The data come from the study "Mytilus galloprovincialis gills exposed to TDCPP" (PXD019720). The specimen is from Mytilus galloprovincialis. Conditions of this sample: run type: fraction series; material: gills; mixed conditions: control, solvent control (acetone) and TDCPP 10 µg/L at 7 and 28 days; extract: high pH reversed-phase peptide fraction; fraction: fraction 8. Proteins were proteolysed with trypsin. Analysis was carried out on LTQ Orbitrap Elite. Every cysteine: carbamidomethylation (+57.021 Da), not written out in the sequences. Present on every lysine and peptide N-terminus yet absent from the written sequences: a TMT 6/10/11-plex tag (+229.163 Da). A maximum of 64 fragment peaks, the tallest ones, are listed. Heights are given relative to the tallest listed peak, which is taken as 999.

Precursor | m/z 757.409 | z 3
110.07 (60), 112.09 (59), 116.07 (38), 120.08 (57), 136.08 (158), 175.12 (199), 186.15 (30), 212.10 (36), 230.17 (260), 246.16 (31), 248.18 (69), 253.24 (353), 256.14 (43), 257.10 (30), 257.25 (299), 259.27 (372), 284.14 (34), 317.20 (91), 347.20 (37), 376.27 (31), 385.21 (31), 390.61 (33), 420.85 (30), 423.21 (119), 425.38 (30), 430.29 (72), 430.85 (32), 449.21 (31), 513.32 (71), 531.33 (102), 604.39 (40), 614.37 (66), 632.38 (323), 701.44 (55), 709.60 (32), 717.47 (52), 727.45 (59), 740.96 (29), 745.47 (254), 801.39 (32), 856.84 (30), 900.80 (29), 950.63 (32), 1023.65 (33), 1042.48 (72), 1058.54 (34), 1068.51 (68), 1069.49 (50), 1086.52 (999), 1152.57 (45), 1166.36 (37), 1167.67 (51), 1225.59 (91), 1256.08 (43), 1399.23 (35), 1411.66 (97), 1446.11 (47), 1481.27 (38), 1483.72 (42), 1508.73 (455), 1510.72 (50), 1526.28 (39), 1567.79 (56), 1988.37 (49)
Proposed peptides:
- SLTTLPWRPSTYYQTAR, 99%
Theoretical neutral mass: 2269.2058 Da; Intensity explained: 59%; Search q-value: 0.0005; Organism: Mytilus galloprovincialis; Precursor neutral mass: 2269.205 Da
Peak assignments: imm. R-NH3 at 112.09, imm. Y at 136.08, y1+ at 175.12, cleaved tag at 230.17, y2+ at 246.16, int(PW-CO) at 256.14, int(PW) at 284.14, b1+ at 317.20, y3+ at 347.20, b2+ at 430.29, b3-H2O+ at 513.32, b3+ at 531.33, a4+ at 604.39, b4-H2O+ at 614.37, b4+ at 632.38, a5+ at 717.47, b5-H2O+ at 727.45, b5+ at 745.47, y6+ at 801.39, y9-H2O+ at 1068.51, y9-NH3+ at 1069.49, y9+ at 1086.52, b8-NH3+ at 1167.67, y10-NH3+ at 1225.59, y12-NH3+ at 1508.73